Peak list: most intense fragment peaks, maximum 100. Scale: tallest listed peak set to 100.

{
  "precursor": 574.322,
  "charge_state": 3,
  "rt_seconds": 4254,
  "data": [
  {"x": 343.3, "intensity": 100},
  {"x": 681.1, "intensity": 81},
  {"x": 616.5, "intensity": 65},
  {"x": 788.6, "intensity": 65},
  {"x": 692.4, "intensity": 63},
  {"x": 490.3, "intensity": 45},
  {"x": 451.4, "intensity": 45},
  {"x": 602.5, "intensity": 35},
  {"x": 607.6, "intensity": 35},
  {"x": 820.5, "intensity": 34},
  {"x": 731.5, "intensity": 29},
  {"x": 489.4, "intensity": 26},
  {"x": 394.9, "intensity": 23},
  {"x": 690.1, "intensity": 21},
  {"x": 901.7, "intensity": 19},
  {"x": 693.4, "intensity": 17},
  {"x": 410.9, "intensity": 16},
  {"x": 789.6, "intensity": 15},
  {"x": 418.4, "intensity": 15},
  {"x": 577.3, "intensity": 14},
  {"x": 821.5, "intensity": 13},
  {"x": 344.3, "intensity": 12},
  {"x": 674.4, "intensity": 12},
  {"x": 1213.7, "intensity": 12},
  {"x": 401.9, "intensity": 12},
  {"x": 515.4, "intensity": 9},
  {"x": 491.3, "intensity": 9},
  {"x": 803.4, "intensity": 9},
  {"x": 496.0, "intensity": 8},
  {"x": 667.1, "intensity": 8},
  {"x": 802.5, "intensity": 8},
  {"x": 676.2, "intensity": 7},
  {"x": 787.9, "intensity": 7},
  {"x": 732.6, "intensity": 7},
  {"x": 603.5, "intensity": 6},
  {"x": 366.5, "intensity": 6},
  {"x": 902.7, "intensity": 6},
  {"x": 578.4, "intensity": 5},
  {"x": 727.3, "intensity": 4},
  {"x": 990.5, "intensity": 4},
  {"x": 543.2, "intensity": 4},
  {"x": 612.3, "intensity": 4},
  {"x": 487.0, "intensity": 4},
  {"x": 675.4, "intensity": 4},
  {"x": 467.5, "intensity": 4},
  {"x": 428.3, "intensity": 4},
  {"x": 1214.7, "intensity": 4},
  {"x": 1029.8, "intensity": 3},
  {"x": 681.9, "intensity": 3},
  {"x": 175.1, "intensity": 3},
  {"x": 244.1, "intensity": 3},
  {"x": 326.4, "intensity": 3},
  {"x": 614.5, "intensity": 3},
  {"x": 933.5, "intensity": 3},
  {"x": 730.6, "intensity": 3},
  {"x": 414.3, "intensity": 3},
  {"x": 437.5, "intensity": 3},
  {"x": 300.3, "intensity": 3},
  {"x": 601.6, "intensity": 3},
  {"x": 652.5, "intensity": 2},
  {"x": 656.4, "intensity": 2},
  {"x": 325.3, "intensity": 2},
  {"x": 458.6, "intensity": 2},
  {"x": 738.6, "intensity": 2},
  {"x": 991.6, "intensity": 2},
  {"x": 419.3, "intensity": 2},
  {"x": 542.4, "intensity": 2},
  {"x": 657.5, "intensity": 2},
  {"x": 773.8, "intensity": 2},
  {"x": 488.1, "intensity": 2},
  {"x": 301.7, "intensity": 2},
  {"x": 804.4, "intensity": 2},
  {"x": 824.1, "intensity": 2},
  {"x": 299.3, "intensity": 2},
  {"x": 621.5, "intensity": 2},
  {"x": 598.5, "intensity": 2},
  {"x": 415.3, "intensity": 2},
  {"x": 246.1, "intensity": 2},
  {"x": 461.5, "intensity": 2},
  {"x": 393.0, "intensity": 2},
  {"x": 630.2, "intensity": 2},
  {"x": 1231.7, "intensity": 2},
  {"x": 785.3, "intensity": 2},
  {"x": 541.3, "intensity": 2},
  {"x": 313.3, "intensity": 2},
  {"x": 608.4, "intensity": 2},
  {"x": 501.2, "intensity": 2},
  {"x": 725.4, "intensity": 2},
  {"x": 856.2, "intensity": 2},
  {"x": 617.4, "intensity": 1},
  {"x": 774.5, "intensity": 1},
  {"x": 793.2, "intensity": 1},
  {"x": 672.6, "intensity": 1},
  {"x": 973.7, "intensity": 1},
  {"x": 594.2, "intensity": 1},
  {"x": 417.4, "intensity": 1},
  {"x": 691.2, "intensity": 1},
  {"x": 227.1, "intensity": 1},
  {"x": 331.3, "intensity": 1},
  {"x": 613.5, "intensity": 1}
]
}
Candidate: [+304.2054]-LAIEGLQDSFPAR - 99%
Intensity explained: 86% | Bonds covered: 11 of 12
What each peak is: 343.3 y3, 490.3 y4, 577.3 y5, 692.4 y6, 820.5 y7, 410.9 y7^2+, 933.5 y8, 467.5 y8^2+, 990.5 y9, 496.0 y9^2+, 652.5 y12^2+, 418.4 b1, 489.4 b2, 602.5 b3, 731.5 b4, 788.6 b5, 394.9 b5^2+, 901.7 b6, 451.4 b6^2+, 1029.8 b7, 515.4 b7^2+, 1231.7 b9, 616.5 b9^2+, 690.1 b10^2+, 738.6 b11^2+, 325.3 y3-H2O, 326.4 y3-NH3, 674.4 y6-H2O, 802.5 y7-H2O, 803.4 y7-NH3, 401.9 y7-H2O^2+, 1213.7 b9-H2O, 607.6 b9-H2O^2+, 681.1 b10-H2O^2+, 419.3 b1 13C, 491.3 y4 13C, 578.4 y5 13C, 603.5 b3 13C, 693.4 y6 13C, 732.6 b4 13C, 789.6 b5 13C, 804.4 y7-NH3 13C, 821.5 y7 13C, 902.7 b6 13C, 991.6 y9 13C

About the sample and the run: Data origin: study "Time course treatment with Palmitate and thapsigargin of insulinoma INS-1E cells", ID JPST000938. Species sampled: Rattus rattus. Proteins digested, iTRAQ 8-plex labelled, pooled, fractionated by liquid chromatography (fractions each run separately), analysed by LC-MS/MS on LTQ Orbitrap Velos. Recorded for this sample: material: INS-1E insulinoma cells; strain: INS-1E. Proteins were proteolysed with trypsin. Which instrument and fragmentation? LTQ Orbitrap Velos and CID. Fragments were measured at unit resolution, so match them within 0.5 m/z.